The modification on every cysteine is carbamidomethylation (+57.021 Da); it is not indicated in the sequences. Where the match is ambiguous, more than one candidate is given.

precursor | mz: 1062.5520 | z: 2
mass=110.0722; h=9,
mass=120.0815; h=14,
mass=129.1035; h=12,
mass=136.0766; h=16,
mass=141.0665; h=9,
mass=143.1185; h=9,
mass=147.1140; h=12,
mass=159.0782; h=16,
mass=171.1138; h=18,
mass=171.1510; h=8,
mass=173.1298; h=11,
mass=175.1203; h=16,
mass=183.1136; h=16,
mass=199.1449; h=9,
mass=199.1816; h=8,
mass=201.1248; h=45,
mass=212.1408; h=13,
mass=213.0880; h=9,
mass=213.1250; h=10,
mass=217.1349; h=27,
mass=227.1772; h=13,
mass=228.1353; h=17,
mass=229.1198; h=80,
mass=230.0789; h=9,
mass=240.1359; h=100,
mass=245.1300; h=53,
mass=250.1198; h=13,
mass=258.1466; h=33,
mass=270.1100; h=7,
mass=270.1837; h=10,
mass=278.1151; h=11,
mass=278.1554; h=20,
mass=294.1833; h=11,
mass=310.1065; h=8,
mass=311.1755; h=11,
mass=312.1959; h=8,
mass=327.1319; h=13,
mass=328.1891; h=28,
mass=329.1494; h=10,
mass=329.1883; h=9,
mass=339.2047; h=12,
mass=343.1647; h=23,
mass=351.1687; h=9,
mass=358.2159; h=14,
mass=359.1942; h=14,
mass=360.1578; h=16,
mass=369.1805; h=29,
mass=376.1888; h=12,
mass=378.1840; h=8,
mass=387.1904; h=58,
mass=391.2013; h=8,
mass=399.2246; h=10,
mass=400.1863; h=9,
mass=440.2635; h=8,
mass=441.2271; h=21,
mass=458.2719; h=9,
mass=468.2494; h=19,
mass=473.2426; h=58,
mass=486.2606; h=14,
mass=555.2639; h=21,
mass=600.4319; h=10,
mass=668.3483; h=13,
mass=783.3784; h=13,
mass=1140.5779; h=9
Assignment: GTVEVVAVNDPFIDLNYMK 0.99
Molecular formula: C96H150N22O30S; Precursor error: +13.4 ppm; Backbone bonds with an ion: 10 of 18; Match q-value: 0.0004; Protein's organism: Clonorchis sinensis; Measured neutral mass: 2123.089 Da
Annotation:
mass=110.0722; h=9; id=?,
mass=120.0815; h=14; id=immonium F,
mass=129.1035; h=12; id=y1-H2O,
mass=136.0766; h=16; id=immonium Y,
mass=141.0665; h=9; id=b2-H2O,
mass=143.1185; h=9; id=?,
mass=147.1140; h=12; id=y1,
mass=159.0782; h=16; id=b2,
mass=171.1138; h=18; id=?,
mass=171.1510; h=8; id=?,
mass=173.1298; h=11; id=?,
mass=175.1203; h=16; id=?,
mass=183.1136; h=16; id=?,
mass=199.1449; h=9; id=?,
mass=199.1816; h=8; id=?,
mass=201.1248; h=45; id=?,
mass=212.1408; h=13; id=?,
mass=213.0880; h=9; id=?,
mass=213.1250; h=10; id=?,
mass=217.1349; h=27; id=?,
mass=227.1772; h=13; id=?,
mass=228.1353; h=17; id=?,
mass=229.1198; h=80; id=?,
mass=230.0789; h=9; id=?,
mass=240.1359; h=100; id=b3-H2O,
mass=245.1300; h=53; id=?,
mass=250.1198; h=13; id=?,
mass=258.1466; h=33; id=b3,
mass=270.1100; h=7; id=?,
mass=270.1837; h=10; id=VVA internal,
mass=278.1151; h=11; id=?,
mass=278.1554; h=20; id=y2,
mass=294.1833; h=11; id=?,
mass=310.1065; h=8; id=?,
mass=311.1755; h=11; id=?,
mass=312.1959; h=8; id=?,
mass=327.1319; h=13; id=NDP internal,
mass=328.1891; h=28; id=VEV internal,
mass=329.1494; h=10; id=VND internal,
mass=329.1883; h=9; id=?,
mass=339.2047; h=12; id=?,
mass=343.1647; h=23; id=DLN internal,
mass=351.1687; h=9; id=?,
mass=358.2159; h=14; id=PFI internal,
mass=359.1942; h=14; id=a4,
mass=360.1578; h=16; id=DPF internal,
mass=369.1805; h=29; id=b4-H2O,
mass=376.1888; h=12; id=FID internal,
mass=378.1840; h=8; id=?,
mass=387.1904; h=58; id=b4,
mass=391.2013; h=8; id=LNY internal,
mass=399.2246; h=10; id=EVVA internal,
mass=400.1863; h=9; id=AVND internal,
mass=440.2635; h=8; id=?,
mass=441.2271; h=21; id=?,
mass=458.2719; h=9; id=?,
mass=468.2494; h=19; id=b5-H2O,
mass=473.2426; h=58; id=DPFI internal,
mass=486.2606; h=14; id=b5,
mass=555.2639; h=21; id=y4,
mass=600.4319; h=10; id=?,
mass=668.3483; h=13; id=y5,
mass=783.3784; h=13; id=y6,
mass=1140.5779; h=9; id=y9

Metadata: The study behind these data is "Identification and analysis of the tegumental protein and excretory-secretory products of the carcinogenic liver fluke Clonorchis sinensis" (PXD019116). Species in the dataset: Rattus norvegicus and Clonorchis sinensis. The sample: time: adult stage. The peptides come from proteins digested with trypsin. Spectra were acquired on LTQ Orbitrap Elite.